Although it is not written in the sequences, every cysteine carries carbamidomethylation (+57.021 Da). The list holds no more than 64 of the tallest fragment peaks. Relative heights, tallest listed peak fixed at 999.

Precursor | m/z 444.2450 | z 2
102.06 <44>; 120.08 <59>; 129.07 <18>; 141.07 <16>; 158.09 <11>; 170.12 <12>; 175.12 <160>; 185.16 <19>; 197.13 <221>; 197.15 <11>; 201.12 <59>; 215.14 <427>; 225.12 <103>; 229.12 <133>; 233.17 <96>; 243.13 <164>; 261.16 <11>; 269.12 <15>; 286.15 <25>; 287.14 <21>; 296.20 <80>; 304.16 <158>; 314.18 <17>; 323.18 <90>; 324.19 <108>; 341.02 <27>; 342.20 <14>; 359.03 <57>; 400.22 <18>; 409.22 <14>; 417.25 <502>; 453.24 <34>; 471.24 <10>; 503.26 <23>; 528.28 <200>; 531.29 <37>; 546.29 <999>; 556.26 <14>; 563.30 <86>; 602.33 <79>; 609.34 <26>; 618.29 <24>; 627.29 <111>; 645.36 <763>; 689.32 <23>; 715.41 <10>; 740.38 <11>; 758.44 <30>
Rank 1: ELVELER 99%
Formula: C38H66N10O14
Theoretical neutral mass: 886.4760 Da
Mass error: -0.6 ppm
Matched intensity: 79%
Bond coverage: 6 of 6
Protein: DNA ligase (ligA, A0A0D8FYL9)
Protein positions: 38-44
Protein's organism: Ferrimicrobium acidiphilum
Neutral mass: 886.475 Da
Explained peaks:
102.06 <44> = a1; 120.08 <59> = unknown; 129.07 <18> = unknown; 141.07 <16> = unknown; 158.09 <11> = y1-NH3; 170.12 <12> = unknown; 175.12 <160> = y1; 185.16 <19> = unknown; 197.13 <221> = unknown; 197.15 <11> = unknown; 201.12 <59> = int(VE-CO); 215.14 <427> = a2; 225.12 <103> = b2-H2O; 229.12 <133> = int(VE); 233.17 <96> = unknown; 243.13 <164> = b2; 261.16 <11> = unknown; 269.12 <15> = unknown; 286.15 <25> = y2-H2O; 287.14 <21> = y2-NH3; 296.20 <80> = unknown; 304.16 <158> = y2; 314.18 <17> = y5-H2O^2+; 323.18 <90> = y5^2+; 324.19 <108> = b3-H2O; 341.02 <27> = unknown; 342.20 <14> = b3; 359.03 <57> = unknown; 400.22 <18> = y3-NH3; 409.22 <14> = unknown; 417.25 <502> = y3; 453.24 <34> = b4-H2O; 471.24 <10> = unknown; 503.26 <23> = unknown; 528.28 <200> = y4-H2O; 531.29 <37> = unknown; 546.29 <999> = y4; 556.26 <14> = unknown; 563.30 <86> = unknown; 602.33 <79> = unknown; 609.34 <26> = unknown; 618.29 <24> = unknown; 627.29 <111> = unknown; 645.36 <763> = y5; 689.32 <23> = unknown; 715.41 <10> = unknown; 740.38 <11> = unknown; 758.44 <30> = y6

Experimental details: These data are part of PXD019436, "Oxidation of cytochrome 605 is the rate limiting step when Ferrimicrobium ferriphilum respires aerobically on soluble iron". Sample origin: Ferrimicrobium acidiphilum DSM 19497. Sample details: strain: DSM 19497; material: cells. The enzyme used for digestion was trypsin. Instrument used: Orbitrap Fusion. Fragmentation used: HCD.